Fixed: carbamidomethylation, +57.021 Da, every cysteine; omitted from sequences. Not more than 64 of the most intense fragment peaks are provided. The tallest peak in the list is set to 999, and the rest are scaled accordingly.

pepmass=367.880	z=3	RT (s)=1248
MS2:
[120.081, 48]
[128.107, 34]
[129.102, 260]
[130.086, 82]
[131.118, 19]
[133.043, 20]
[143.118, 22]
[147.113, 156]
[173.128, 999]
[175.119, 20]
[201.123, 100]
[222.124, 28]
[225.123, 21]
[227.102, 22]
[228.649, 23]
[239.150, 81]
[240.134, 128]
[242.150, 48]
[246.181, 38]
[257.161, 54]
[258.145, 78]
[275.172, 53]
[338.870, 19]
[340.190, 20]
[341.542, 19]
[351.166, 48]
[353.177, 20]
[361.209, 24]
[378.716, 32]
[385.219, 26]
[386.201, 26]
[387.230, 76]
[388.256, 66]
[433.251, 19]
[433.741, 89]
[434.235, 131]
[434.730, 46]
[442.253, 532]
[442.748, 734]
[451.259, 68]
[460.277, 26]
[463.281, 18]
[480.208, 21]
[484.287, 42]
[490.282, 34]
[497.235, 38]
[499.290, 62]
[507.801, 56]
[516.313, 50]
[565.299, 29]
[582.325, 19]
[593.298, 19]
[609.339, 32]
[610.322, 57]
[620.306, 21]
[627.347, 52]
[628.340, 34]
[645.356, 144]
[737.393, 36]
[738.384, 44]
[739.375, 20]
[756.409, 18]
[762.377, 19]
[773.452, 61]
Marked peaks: 129.102 is y1-H2O; 130.086 is y1-NH3; 147.113 is y1; 173.128 is a2; 201.123 is b2; 242.150 is internal-LQ; 257.161 is y2-H2O; 258.145 is y2-NH3; 275.172 is y2; 338.870 is y8^3; 378.716 is y6-NH3^2; 386.201 is internal-QKE; 387.230 is y6^2; 388.256 is y3; 442.253 is y7-H2O^2; 442.748 is y7-NH3^2; 451.259 is y7^2; 499.290 is y4-NH3; 507.801 is y8^2; 516.313 is y4; 627.347 is y5-H2O; 645.356 is y5; 773.452 is y6
Peptide call: SLQKEQLQK
Reliability: 99%
Chemical formula: C47H84N14O16 | Theoretical neutral mass: 1100.6190 Da | Precursor neutral mass: 1100.618 Da

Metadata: Recorded for this sample: run type: standard. Fragmentation mode: HCD. The peptides are synthetic standards.